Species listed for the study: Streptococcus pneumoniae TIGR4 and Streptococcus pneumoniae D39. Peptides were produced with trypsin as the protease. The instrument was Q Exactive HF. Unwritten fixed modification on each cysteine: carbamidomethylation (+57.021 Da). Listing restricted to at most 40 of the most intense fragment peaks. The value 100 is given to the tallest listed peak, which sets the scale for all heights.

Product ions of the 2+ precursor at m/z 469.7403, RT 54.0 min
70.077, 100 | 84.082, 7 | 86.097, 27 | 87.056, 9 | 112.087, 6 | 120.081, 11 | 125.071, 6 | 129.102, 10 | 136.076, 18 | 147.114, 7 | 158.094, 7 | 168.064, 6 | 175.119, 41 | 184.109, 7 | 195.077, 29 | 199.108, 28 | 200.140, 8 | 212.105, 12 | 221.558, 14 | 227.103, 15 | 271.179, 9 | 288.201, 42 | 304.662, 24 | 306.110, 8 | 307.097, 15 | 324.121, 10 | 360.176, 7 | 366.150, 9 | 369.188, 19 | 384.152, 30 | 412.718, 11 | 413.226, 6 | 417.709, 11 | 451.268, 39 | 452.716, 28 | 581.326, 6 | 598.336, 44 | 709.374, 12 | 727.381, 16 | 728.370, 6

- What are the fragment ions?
  m/z 175.12: y1
m/z 288.20: y2
m/z 451.27: y3
m/z 598.34: y4
m/z 727.38: y5
m/z 412.72: y6^2
m/z 212.11: b2
m/z 158.09: y1-NH3
m/z 271.18: y2-NH3
m/z 709.37: y5-H2O
m/z 195.08: b2-NH3
m/z 324.12: b3-NH3
m/z 87.06: a1
m/z 184.11: a2
m/z 199.11: PE-CO internal
m/z 227.10: PE internal
m/z 86.10: imm. L/I
m/z 112.09: imm. R-NH3
m/z 120.08: imm. F
m/z 136.08: imm. Y

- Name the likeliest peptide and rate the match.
  NPEFYLR
Confidence: 0.99

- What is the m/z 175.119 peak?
  The peak at m/z 175.119 comes from y1, that is, the last residue (R), charge 1+.

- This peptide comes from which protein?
  Cell wall-associated serine protease PrtA (prtA, A0A0H2ZRA8, Streptococcus pneumoniae), residues 1767 to 1773.